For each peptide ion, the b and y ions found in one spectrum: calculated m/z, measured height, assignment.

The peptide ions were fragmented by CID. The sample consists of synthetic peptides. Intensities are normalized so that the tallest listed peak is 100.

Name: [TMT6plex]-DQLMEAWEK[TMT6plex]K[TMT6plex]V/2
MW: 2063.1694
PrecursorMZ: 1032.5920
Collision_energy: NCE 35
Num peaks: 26
345.197 34 b1
473.256 41 b2
475.344 16 y2
574.366 5 y5(2+)
586.340 46 b3
609.884 13 y6(2+)
674.405 12 y7(2+)
717.380 46 b4
739.926 14 y8(2+)
795.424 19 b9(2+)
796.468 11 y9(2+)
832.602 91 y3
846.423 93 b5
860.497 96 y10(2+)
917.460 75 b6
961.645 46 y4
974.052 100 b10(2+)
1103.539 24 b7
1147.724 64 y5
1218.761 86 y6
1232.582 49 b8
1347.804 42 y7
1478.844 41 y8
1589.840 16 b9
1591.928 16 y9
1719.987 21 y10

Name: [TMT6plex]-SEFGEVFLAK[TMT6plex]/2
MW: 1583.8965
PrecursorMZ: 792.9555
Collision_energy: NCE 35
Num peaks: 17
317.202 18 b1
376.276 59 y1
446.245 70 b2
447.313 96 y2
560.397 56 y3
593.313 41 b3
650.335 18 b4
707.465 100 y4
806.534 63 y5
878.446 91 b6
935.576 23 y6
992.598 54 y7
1025.514 78 b7
1138.598 68 b8
1139.666 87 y8
1209.635 36 b9
1268.709 21 y9

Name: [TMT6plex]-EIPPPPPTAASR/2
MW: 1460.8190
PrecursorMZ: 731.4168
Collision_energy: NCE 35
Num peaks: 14
350.193 1 y7(2+)
359.213 39 b1
398.719 2 y8(2+)
447.246 2 y9(2+)
472.297 50 b2
495.772 4 y10(2+)
569.350 4 b3
602.326 1 y6
666.402 1 b4
699.378 2 y7
796.431 5 y8
893.484 10 y9
990.537 100 y10
1103.621 8 y11

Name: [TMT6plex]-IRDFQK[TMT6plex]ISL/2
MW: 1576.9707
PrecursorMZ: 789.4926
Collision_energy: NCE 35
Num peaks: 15
343.254 8 b1
345.242 4 y4(2+)
499.355 12 b2
614.382 52 b3
618.369 6 y8(2+)
623.887 62 b6(2+)
680.429 100 b7(2+)
689.476 17 y4
723.945 81 b8(2+)
761.451 6 b4
817.534 4 y5
889.509 10 b5
964.603 71 y6
1079.630 23 y7
1235.731 4 y8

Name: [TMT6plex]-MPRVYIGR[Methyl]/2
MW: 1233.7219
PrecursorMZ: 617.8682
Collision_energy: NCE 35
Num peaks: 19
189.135 27 y1
246.156 8 y2
311.190 2 y5(2+)
357.220 4 b4(2+)
359.240 12 y3
361.211 83 b1
389.240 2 y6(2+)
437.767 93 y7(2+)
438.752 12 b5(2+)
458.263 4 b2
495.294 14 b6(2+)
522.303 24 y4
523.805 27 b7(2+)
621.372 6 y5
713.433 9 b4
874.526 60 y7
876.496 10 b5
989.580 20 b6
1046.602 100 b7

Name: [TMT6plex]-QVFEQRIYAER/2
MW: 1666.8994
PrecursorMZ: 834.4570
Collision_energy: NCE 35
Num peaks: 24
358.229 29 b1
375.199 3 y3
457.297 23 b2
468.257 3 y7(2+)
509.288 6 b6(2+)
538.262 11 y4
565.830 6 b7(2+)
604.366 20 b3
647.361 11 b8(2+)
651.346 17 y5
655.846 6 y10(2+)
682.880 20 b9(2+)
733.408 91 b4
747.401 100 b10(2+)
807.447 6 y6
861.467 11 b5
935.506 37 y7
1017.568 11 b6
1130.652 6 b7
1211.617 6 y9
1293.715 14 b8
1310.685 6 y10
1364.752 6 b9
1493.795 74 b10

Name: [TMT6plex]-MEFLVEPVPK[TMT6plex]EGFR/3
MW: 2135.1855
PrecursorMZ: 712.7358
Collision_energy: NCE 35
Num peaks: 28
361.211 4 b1
379.209 10 y3
433.258 11 y5(2+)
481.785 22 y6(2+)
490.253 13 b2
508.251 18 y4
531.319 3 y7(2+)
579.845 100 y8(2+)
637.322 18 b3
644.367 10 y9(2+)
693.901 21 y10(2+)
750.406 30 b4
814.978 4 b10(2+)
823.977 18 y12(2+)
849.474 19 b5
865.509 7 y5
879.499 24 b11(2+)
888.498 11 y13(2+)
908.010 2 b12(2+)
962.562 22 y6
978.517 35 b6
981.544 36 b13(2+)
1061.630 2 y7
1158.683 10 y8
1174.638 6 b8
1271.691 2 b9
1287.726 2 y9
1386.794 1 y10

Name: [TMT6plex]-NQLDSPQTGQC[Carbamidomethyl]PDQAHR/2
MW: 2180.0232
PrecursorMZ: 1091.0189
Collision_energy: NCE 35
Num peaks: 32
344.213 4 b1
383.215 2 y3
472.272 9 b2
511.274 22 y4
585.356 10 b3
626.300 3 y5
649.289 1 y11(2+)
700.383 100 b4
723.353 7 y6
741.331 2 y13(2+)
787.415 13 b5
855.387 2 y15(2+)
883.384 10 y7
884.468 4 b6
919.416 3 y16(2+)
1011.443 3 y8
1012.526 10 b7
1068.464 8 y9
1113.574 4 b8
1169.512 6 y10
1170.595 3 b9
1297.570 2 y11
1298.654 8 b10
1394.623 22 y12
1458.684 9 b11
1481.655 95 y13
1596.682 8 y14
1670.764 27 b13
1709.766 3 y15
1798.823 2 b14
1837.825 3 y16
1869.860 2 b15

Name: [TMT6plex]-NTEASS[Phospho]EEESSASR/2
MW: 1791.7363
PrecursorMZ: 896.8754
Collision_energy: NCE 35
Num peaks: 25
262.151 2 y2
333.188 11 y3
344.213 24 b1
383.172 2 y7(2+)
420.220 14 y4
445.261 20 b2
507.252 56 y5
531.193 10 y9(2+)
574.303 42 b3
610.227 5 y11(2+)
636.295 57 y6
645.341 36 b4
674.749 8 y12(2+)
725.272 26 y13(2+)
732.373 28 b5
765.337 100 y7
1028.413 13 b7
1061.378 11 y9
1148.410 13 y10
1157.456 24 b8
1219.447 34 y11
1286.499 28 b9
1373.531 5 b10
1449.538 15 y13
1531.600 3 b12

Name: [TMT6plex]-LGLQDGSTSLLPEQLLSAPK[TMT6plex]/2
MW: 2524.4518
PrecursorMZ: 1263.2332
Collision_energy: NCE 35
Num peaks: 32
376.276 10 y1
400.276 2 b2
473.328 41 y2
513.360 6 b3
544.366 7 y3
631.398 21 y4
641.418 11 b4
744.482 15 y5
756.445 99 b5
813.467 3 b6
857.003 5 y14(2+)
900.499 3 b7
943.028 5 y16(2+)
985.624 5 y7
1001.547 11 b8
1063.599 8 y18(2+)
1088.578 4 b9
1114.667 10 y8
1201.663 18 b10
1211.720 71 y9
1314.747 75 b11
1324.804 19 y10
1437.888 2 y11
1524.920 3 y12
1540.842 9 b13
1668.901 1 b14
1713.000 5 y14
1770.021 100 y15
1781.985 9 b15
1885.048 11 y16
1895.069 13 b16
1982.101 9 b17

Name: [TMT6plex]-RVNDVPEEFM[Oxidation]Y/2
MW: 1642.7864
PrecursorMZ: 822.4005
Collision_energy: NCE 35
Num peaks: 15
329.117 12 y2
386.271 2 b1
407.243 2 b5(2+)
476.185 5 y3
520.290 12 b7(2+)
584.812 25 b8(2+)
599.383 5 b3
658.346 58 b9(2+)
714.410 80 b4
731.864 100 b10(2+)
831.323 22 y6
930.391 38 y7
1039.573 12 b7
1168.616 18 b8
1315.684 10 b9